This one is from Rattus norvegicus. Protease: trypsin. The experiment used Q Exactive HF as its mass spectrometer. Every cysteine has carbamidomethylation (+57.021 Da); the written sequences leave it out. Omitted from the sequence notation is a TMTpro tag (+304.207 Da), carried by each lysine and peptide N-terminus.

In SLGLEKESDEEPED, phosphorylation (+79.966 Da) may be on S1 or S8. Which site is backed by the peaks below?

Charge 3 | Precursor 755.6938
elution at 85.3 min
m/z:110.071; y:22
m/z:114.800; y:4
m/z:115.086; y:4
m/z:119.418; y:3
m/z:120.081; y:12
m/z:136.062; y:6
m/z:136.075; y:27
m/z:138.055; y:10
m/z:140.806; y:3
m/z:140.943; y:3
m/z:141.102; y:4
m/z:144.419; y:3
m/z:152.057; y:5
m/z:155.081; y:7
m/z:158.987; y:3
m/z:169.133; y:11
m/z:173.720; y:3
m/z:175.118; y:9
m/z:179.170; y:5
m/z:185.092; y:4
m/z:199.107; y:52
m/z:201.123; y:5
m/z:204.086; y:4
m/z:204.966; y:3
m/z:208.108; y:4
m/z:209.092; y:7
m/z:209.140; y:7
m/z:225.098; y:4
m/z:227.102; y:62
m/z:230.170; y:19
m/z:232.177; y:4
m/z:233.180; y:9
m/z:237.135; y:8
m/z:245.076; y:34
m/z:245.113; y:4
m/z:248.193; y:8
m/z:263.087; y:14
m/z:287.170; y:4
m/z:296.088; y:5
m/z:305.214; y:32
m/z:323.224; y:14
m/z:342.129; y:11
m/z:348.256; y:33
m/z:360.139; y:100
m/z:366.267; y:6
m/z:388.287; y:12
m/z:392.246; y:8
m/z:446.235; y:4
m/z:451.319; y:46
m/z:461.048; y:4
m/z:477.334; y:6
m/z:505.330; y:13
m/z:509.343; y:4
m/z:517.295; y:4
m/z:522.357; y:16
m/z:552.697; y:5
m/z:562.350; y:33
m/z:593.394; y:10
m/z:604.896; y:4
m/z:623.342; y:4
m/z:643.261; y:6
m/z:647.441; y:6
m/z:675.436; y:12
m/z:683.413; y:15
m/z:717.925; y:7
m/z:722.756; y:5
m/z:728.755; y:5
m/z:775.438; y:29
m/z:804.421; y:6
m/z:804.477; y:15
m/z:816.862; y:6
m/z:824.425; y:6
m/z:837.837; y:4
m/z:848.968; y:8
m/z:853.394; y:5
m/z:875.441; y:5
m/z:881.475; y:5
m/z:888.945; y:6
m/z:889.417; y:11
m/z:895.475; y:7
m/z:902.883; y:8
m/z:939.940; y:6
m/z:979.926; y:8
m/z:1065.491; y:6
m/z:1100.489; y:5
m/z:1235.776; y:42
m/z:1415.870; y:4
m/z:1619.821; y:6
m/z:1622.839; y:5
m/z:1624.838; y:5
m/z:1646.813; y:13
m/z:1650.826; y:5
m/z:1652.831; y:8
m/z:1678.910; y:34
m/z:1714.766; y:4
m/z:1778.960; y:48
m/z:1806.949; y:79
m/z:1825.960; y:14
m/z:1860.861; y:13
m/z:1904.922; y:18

Take b3+ at 562.350, b7++ at 683.413 and b5+ at 804.477: this evidence fits S8 and not S1. Site assignment: S8 (SLGLEKES(+79.97)DEEPED).

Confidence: confident, 99%
Matched peaks:
| m/z | ion |
|---|---|
| 245.08 | y2-H2O+ |
| 263.09 | y2+ |
| 305.21 | cleaved tag |
| 342.13 | y3-H2O+ |
| 360.14 | y3+ |
| 392.25 | b1+ |
| 477.33 | a2+ |
| 505.33 | b2+ |
| 562.35 | b3+ |
| 647.44 | a4+ |
| 675.44 | b4+ |
| 683.41 | b7++ |
| 717.93 | b8-H3PO4++ |
| 775.44 | b9-H3PO4++ |
| 804.48 | b5+ |
| 824.43 | b9++ |
| 888.95 | b10++ |
| 1678.91 | b10-H3PO4+ |